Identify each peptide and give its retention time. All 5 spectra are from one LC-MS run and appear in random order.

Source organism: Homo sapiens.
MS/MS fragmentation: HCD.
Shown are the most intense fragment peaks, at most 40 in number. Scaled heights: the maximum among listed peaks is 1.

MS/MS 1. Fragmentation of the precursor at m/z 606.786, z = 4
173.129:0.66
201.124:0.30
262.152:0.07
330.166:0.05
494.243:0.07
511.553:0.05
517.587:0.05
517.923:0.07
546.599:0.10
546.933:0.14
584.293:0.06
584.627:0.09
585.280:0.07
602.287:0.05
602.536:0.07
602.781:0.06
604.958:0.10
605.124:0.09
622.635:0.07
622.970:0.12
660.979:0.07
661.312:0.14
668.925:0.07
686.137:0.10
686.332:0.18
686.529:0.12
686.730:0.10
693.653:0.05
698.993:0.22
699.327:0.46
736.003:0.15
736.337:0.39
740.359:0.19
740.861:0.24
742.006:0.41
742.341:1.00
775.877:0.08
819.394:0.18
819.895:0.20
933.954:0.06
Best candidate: SLENDDLSAPGREPGHFNPESR [99%]
Interpreted peaks:
173.129,a2
201.124,b2
262.152,y2
330.166,b3
517.587,y14^3
517.923,y14^3+i
546.599,y15^3
546.933,y15^3+i
584.293,y16^3
584.627,y16^3+i
602.287,y5
602.536,parent-17^4
622.635,y17^3
622.970,y17^3+i
660.979,y18^3
661.312,y18^3+i
698.993,y19^3
699.327,y19^3+i
740.359,y13^2
740.861,y13^2+i
742.006,y20^3
742.341,y20^3+i
775.877,y14^2
819.394,y15^2
819.895,y15^2+i
RT (min): 35.7

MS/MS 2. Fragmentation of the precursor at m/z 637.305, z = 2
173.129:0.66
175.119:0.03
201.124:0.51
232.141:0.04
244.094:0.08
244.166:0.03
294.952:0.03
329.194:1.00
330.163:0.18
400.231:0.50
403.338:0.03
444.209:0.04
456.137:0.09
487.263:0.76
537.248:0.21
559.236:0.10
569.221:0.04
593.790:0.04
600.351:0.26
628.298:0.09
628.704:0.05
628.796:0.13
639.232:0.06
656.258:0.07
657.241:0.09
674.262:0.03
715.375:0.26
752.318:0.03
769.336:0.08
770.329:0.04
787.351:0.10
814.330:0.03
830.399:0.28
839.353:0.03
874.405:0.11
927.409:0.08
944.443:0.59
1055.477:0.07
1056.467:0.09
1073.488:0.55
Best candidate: SLENDDLSAPGR [99%]
Interpreted peaks:
173.129,a2
175.119,y1
201.124,b2
232.141,y2
244.094,int EN
329.194,y3
330.163,b3
400.231,y4
444.209,b4
487.263,y5
537.248,y10^2
559.236,b5
593.790,y11^2
600.351,y6
628.298,parent-18^2
628.796,parent-17^2
656.258,b6-18
657.241,b6-17
674.262,b6
715.375,y7
769.336,b7-18
770.329,b7-17
787.351,b7
830.399,y8
927.409,b9-18
944.443,y9
1055.477,y10-18
1056.467,y10-17
1073.488,y10
RT (min): 31.3

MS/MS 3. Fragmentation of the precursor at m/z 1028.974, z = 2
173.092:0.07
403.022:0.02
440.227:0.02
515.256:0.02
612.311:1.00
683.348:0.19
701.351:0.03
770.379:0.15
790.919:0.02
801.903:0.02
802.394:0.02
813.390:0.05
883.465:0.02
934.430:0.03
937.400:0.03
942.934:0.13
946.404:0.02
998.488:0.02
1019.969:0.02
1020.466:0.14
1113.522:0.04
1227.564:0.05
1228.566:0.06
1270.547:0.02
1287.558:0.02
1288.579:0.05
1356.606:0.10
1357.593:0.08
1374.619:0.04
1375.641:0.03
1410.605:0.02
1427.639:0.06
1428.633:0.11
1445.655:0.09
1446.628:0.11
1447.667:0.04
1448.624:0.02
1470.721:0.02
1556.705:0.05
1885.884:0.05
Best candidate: ALDSNSLENDDLSAPGREPG [99%]
Interpreted peaks:
173.092,y2
440.227,y4-18
515.256,y5
612.311,y6
683.348,y7
701.351,b7
770.379,y8
883.465,y9
934.430,b18-17^2
942.934,b18^2
998.488,y10
1019.969,parent-18^2
1020.466,parent-17^2
1113.522,y11
1227.564,y12
1228.566,y12+i
1270.547,b12-17
1287.558,b12
1356.606,y13
1357.593,b13-17
1374.619,b13
1427.639,b14-18
1428.633,b14-17
1445.655,b14
1556.705,y15
RT (min): 38.8

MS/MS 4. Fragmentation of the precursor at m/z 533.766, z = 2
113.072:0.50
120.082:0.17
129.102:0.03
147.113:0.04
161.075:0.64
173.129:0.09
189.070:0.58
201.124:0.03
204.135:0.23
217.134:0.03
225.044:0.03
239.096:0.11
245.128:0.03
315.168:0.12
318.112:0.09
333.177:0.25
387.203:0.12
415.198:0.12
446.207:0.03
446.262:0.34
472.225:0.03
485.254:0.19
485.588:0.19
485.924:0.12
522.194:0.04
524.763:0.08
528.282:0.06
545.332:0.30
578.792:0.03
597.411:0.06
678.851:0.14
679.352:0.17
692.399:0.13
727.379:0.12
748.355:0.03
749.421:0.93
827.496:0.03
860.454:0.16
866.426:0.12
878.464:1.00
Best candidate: GMEGFVLEGK [99%]
Interpreted peaks:
120.082,imm. F
129.102,y1-18
147.113,y1
161.075,a2
189.070,b2
204.135,y2
315.168,y3-18
318.112,b3
333.177,y3
446.262,y4
524.763,parent-18^2
545.332,y5
692.399,y6
749.421,y7
860.454,y8-18
878.464,y8
RT (min): 44.9

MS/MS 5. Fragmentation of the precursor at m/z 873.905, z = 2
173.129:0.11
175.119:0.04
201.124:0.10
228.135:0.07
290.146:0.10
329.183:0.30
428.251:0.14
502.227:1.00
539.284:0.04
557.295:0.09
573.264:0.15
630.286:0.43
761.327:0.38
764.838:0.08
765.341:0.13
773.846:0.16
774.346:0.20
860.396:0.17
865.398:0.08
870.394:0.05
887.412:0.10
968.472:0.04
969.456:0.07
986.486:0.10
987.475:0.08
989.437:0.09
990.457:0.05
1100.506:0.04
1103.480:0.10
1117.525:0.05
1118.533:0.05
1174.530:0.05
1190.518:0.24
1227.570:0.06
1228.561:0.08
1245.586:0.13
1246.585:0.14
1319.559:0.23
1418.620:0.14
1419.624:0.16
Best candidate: TVQVESNEVMGAPDDR [99%]
Interpreted peaks:
173.129,a2
175.119,y1
201.124,b2
228.135,int VQ
290.146,y2
329.183,b3
428.251,b4
502.227,y4
539.284,b5-18
557.295,b5
573.264,y5
630.286,y6
761.327,y7
764.838,y14-18^2
765.341,y14-18^2+i
773.846,y14^2
774.346,y14^2+i
860.396,y8
865.398,parent-17^2
870.394,b8-17
887.412,b8
968.472,b9-18
969.456,b9-17
986.486,b9
989.437,y9
1103.480,y10
1117.525,b10
1118.533,b10+i
1190.518,y11
1227.570,b12-18
1228.561,b12-17
1245.586,b12
1246.585,b12+i
1319.559,y12
1418.620,y13
1419.624,y13+i
RT (min): 34.4